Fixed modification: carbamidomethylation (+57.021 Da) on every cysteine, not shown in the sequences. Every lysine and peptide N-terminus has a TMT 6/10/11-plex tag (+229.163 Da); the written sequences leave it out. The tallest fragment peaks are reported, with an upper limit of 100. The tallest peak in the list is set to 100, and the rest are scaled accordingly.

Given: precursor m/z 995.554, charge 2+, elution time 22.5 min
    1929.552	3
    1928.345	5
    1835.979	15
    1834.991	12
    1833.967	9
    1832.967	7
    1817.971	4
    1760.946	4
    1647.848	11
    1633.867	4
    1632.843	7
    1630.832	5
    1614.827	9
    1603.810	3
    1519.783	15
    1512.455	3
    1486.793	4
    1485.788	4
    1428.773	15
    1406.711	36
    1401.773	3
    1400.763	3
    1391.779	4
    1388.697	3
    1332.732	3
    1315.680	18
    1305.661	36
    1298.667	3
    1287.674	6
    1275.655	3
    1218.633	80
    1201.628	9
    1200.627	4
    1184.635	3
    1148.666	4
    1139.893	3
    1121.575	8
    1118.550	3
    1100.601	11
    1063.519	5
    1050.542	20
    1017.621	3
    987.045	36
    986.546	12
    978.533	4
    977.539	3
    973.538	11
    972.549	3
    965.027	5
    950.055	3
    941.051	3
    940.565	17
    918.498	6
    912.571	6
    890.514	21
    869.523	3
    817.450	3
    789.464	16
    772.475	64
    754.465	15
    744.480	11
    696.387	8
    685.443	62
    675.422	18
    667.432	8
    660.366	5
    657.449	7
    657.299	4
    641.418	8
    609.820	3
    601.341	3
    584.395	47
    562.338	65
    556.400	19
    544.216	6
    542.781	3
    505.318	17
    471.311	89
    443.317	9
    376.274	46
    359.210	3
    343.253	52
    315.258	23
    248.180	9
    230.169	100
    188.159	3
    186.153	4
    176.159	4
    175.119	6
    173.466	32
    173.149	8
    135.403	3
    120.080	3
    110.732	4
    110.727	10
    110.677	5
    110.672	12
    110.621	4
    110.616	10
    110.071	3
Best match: LQLTSPACTNIGEK
Estimated confidence: 99%
Alternative assignments: n/a
Modifications: only the fixed ones
Monoisotopic mass: 1989.0971 Da
Source protein: Eukaryotic translation initiation factor 2 subunit gamma (CTHT_0054370, G0SBQ1)
Organism: Chaetomium thermophilum
Neutral mass: 1989.093 Da
Interpreted peaks: {"230.17": "cleaved tag", "315.26": "a1+", "343.25": "b1+", "376.27": "y1+", "443.32": "a2+", "471.31": "b2+", "505.32": "y2+", "544.22": "internal PACTN", "556.40": "a3+", "562.34": "y3+", "584.40": "b3+", "609.82": "y9++", "657.30": "internal PACTNI", "657.45": "a4+", "667.43": "b4-H2O+", "675.42": "y4+", "685.44": "b4+", "744.48": "a5+", "754.47": "b5-H2O+", "772.48": "b5+", "789.46": "y5+", "869.52": "b6+", "890.51": "y6+", "912.57": "a7+", "940.57": "b7+", "986.55": "parent-H2O++", "987.05": "parent-NH3++", "1050.54": "y7+", "1100.60": "b8+", "1121.58": "y8+", "1200.63": "y9-H2O+", "1218.63": "y9+", "1298.67": "b10-NH3+", "1305.66": "y10+", "1315.68": "b10+", "1388.70": "y11-H2O+", "1400.76": "a11+", "1401.77": "a11+ isotope", "1406.71": "y11+", "1428.77": "b11+", "1485.79": "b12+", "1486.79": "b12+ isotope", "1519.78": "y12+", "1614.83": "b13+", "1630.83": "y13-NH3+", "1647.85": "y13+"}

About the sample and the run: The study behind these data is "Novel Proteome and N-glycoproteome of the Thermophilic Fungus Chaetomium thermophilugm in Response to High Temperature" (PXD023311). The sample derives from Thermochaetoides thermophila. Sample conditions: strain: CGMCC 3.17990; material: mycelium; medium: CCM medium; time: 3 days growth; temperature: 30, 50 and 55 °C mixed in one TMT set; fraction: 12. The proteins were cleaved with trypsin. The mass spectrometer used was Q Exactive Plus, with HCD as the fragmentation method.